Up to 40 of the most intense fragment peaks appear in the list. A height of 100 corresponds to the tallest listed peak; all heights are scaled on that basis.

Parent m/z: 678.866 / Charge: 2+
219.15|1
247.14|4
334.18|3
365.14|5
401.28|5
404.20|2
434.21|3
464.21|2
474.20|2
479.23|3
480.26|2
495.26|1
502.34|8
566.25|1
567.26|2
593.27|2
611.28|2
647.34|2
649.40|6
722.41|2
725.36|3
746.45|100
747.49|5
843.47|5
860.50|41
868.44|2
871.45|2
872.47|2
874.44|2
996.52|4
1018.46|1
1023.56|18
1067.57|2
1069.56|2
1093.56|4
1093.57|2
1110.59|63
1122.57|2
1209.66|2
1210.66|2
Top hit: FVSYNPFTIIR (confident, 99%)
PTMs: none; Chemical formula: C66H97N15O16; Calculated mass: 1355.7238 Da; Bond coverage: 8 of 10; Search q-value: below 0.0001; Measured neutral mass: 1355.717 Da
What each peak is: a2+ (219.15); b2+ (247.14); b3+ (334.18); int(SYN) (365.14); y3+ (401.28); int(VSYN) (464.21); b4-H2O+ (479.23); y4+ (502.34); b5-H2O+ (593.27); b5+ (611.28); y5+ (649.40); y6+ (746.45); y7-NH3+ (843.47); y7+ (860.50); y8+ (1023.56); y9-NH3+ (1093.57); y9+ (1110.59); y10+ (1209.66); y10+ iso1 (1210.66)

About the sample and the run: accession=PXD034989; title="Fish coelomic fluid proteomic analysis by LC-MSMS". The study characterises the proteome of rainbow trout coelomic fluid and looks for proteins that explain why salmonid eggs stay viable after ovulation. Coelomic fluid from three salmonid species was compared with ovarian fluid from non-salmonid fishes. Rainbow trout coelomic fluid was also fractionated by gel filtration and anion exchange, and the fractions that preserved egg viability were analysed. Enzyme: trypsin. Spectrometer: timsTOF Pro.